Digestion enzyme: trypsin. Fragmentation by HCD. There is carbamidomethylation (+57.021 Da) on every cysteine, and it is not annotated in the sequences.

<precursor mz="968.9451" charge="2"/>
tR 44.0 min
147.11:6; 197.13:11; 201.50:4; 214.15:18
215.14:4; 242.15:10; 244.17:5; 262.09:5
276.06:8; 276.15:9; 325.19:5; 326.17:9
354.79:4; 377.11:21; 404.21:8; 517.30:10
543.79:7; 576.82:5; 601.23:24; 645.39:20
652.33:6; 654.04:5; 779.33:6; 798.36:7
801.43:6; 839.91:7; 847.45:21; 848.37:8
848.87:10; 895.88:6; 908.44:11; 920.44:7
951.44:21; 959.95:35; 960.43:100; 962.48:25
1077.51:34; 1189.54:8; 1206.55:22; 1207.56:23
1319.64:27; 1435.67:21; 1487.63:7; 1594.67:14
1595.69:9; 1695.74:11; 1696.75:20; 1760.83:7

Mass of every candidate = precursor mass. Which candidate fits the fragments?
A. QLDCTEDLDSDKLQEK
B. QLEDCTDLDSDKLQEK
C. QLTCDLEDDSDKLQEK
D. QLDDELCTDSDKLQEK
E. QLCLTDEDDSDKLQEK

(C)
The matched b and y ions number 12 for A, 11 for B, 15 for C, 11 for D and 13 for E.

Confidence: confident
Matched peaks: 147.11 [y1], 276.15 [y2], 404.21 [y3], 517.30 [y4], 645.39 [y5], 847.45 [y7], 962.48 [y8], 1077.51 [y9], 1206.55 [y10], 1319.64 [y11], 1594.67 [y13], 1695.74 [y14], 848.37 [y14++], 242.15 [b2], 895.88 [b15++], 325.19 [b3-H2O], 326.17 [b3-NH3], 601.23 [b5-NH3], 214.15 [a2], 959.95 [p-H2O++], 960.43 [p-NH3++], 197.13 [int(LT-H2O)], 215.14 [int(LT)], 262.09 [int(TC)], 276.06 [int(CD)], 377.11 [int(TCD)], 848.87 [y14++ isotope], 1207.56 [y10 isotope], 1696.75 [y14 isotope]